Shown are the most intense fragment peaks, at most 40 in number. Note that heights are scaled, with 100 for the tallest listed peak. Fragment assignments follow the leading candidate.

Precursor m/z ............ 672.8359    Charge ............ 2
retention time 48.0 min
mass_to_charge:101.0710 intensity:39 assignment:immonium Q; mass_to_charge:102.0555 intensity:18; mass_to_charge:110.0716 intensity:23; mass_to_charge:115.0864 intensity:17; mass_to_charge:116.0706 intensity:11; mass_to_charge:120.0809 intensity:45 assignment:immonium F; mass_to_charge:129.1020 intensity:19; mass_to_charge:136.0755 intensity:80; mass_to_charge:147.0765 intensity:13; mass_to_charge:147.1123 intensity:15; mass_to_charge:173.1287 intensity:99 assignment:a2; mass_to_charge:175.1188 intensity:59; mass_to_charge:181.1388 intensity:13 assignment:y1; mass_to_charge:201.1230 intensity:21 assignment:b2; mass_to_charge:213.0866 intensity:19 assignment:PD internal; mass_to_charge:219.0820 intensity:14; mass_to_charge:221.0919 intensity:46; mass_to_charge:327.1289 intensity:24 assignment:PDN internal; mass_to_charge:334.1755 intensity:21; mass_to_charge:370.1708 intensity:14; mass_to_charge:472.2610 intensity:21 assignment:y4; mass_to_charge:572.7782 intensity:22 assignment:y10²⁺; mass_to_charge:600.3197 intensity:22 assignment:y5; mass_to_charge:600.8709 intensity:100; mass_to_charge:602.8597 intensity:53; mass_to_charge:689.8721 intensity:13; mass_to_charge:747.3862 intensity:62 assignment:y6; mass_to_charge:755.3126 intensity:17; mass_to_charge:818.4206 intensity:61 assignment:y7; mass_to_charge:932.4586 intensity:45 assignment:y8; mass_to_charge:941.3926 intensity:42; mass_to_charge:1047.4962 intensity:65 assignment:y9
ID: SIPDNAFQSFGR(+6.02) (almost certain)
Modifications: a heavy SILAC label on R12
Formula: C53[13C]6H87N17O19
Bond coverage: 8 of 11
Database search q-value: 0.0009
Protein match: Chondroadherin (CHAD, O15335)
Taxon: Homo sapiens
Measured neutral mass: 1343.657 Da
Stretches of unproven order: S1-I2, S9-G11

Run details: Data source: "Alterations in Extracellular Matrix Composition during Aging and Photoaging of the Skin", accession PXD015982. The specimen is from Homo sapiens. Digestion protease: trypsin. Measured on LTQ Orbitrap Velos.